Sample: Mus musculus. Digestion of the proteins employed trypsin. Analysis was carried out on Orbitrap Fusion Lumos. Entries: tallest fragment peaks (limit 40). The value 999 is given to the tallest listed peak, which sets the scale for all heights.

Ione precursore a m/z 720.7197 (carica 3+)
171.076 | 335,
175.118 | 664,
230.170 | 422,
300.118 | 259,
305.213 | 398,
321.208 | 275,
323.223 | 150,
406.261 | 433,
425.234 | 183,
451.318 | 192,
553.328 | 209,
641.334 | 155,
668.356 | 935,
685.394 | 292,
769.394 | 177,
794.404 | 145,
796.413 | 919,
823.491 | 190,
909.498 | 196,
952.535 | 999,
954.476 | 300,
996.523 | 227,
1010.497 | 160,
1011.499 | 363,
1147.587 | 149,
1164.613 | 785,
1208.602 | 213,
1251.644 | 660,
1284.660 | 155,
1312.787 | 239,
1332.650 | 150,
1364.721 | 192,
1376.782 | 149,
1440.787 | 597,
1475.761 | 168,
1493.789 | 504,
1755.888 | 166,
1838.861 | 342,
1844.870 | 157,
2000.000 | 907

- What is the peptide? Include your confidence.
  [TMTpro]-TFDQLSPDESK[TMTpro]ER
Estimated confidence: secure, 99%
Other contenders: nothing close

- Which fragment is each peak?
  y1: 175.118
internal SPD: 300.118
intact tag: 305.213
b1: 406.261
b2: 553.328
b3: 668.356
b4: 796.413
y4: 823.491
b5: 909.498
y5: 952.535
b6: 996.523
y7-NH3: 1147.587
y7: 1164.613
b8: 1208.602
y8: 1251.644
y9: 1364.721
y10-NH3: 1475.761